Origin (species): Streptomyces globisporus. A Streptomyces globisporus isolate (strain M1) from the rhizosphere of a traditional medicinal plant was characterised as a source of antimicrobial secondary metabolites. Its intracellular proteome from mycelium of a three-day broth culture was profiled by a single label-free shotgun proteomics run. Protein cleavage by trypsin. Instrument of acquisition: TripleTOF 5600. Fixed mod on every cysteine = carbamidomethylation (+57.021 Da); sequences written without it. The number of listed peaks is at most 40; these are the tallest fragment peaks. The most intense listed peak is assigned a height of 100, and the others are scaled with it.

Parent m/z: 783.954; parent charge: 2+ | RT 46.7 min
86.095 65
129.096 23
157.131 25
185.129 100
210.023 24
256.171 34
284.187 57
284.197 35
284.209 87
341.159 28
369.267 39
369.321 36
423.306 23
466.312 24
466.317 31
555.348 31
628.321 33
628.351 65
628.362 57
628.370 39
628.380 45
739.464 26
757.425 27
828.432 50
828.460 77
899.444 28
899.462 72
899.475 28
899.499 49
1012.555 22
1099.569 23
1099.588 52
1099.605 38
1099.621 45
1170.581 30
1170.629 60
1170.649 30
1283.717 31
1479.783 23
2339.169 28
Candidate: ALVLASLAAEPGWLR
Posterior probability: 0.99
Mods: none; Elemental formula: C73H119N19O19; Theoretical neutral mass: 1565.8930 Da; Taxon: Streptomyces globisporus; Neutral mass: 1565.893 Da
Peak identities:
- 86.095: immonium L/I
- 157.131: a2
- 185.129: b2
- 284.197: b3
- 341.159: internal-PGW
- 555.348: b6
- 628.362: y5
- 739.464: b8
- 828.432: y7
- 899.475: y8
- 1012.555: y9
- 1099.588: y10
- 1170.629: y11
- 1283.717: y12